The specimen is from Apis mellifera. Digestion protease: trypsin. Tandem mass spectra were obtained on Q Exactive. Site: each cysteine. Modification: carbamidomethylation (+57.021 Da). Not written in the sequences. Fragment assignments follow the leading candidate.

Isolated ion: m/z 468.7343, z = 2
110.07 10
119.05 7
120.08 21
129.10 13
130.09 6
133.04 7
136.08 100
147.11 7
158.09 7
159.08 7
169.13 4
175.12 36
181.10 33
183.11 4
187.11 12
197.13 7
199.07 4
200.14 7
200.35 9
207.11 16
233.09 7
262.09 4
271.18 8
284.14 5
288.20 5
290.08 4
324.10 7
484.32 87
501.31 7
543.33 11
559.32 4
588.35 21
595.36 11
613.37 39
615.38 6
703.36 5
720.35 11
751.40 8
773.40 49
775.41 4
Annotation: 133.04 (imm C(cam)), 136.08 (imm Y), 158.09 (y1-NH3+), 169.13 (int PV-CO), 175.12 (y1+), 197.13 (int PV), 262.09 (int CE-CO), 271.18 (y2-NH3+), 288.20 (y2+), 290.08 (int CE), 324.10 (b2+), 484.32 (y4+), 595.36 (y5-H2O+), 613.37 (y5+), 773.40 (y6+)
Sequence: YCEPVIR (prob. 99%)
Mods: only the fixed ones
Molecular formula: C41H65N11O12S
Calculated mass: 935.4535 Da
Precursor mass error: +0.6 ppm
Intensity explained: 60%
Backbone bonds with an ion: 5 of 6
From protein: 26S proteasome non-ATPase regulatory subunit 2 (409475, A0A7M7RCJ6)
Taxon: Apis mellifera